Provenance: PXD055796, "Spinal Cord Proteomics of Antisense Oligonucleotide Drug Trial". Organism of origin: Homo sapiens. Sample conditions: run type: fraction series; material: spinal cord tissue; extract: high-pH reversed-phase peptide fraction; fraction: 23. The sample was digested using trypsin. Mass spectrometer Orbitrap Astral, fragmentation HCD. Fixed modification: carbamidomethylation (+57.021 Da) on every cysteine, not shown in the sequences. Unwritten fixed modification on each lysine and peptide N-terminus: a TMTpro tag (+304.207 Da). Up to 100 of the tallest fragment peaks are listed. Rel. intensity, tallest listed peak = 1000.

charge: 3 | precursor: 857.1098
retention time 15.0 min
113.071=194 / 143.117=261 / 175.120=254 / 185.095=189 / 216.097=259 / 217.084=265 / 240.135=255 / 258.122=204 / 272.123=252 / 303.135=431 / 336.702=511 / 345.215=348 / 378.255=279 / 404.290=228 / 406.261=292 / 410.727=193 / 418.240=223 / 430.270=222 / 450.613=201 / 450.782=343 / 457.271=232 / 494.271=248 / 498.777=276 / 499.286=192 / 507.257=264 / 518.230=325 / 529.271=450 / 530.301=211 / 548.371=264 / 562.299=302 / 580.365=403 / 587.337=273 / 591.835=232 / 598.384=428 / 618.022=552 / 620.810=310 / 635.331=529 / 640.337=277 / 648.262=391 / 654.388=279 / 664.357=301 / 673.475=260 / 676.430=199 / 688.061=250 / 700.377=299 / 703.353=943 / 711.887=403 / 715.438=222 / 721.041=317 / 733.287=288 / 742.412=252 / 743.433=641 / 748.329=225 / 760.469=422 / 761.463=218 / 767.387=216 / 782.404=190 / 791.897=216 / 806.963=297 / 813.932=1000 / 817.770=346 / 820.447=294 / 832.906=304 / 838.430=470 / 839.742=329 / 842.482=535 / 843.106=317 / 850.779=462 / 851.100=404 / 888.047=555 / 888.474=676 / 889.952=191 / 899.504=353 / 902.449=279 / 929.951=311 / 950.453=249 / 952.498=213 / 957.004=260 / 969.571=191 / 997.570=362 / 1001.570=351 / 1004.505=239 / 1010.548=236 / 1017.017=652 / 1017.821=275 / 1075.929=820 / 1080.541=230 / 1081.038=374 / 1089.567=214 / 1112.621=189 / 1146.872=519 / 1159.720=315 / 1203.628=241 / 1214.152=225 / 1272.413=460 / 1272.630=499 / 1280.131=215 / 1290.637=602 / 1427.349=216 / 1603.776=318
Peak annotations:
175.120: y1
336.702: b3-NH3²⁺
345.215: b3²⁺
404.290: b1
430.270: b5²⁺
640.337: b8²⁺
703.353: y6
743.433: b4-NH3
760.469: b4
767.387: y14-NH3²⁺
782.404: b11-H2O²⁺
851.100: prec-H2O³⁺
1001.570: b6-H2O
1089.567: y10
1203.628: y11
1272.630: y12-H2O
1290.637: y12
Potential peptides:
- VQ[Deamidated]RAVCM[Oxidation]LSNTTAIAEAWAR - 50%
- VQR[Deamidated]AVCM[Oxidation]LSNTTAIAEAWAR - 15%
Observed mass: 2568.308 Da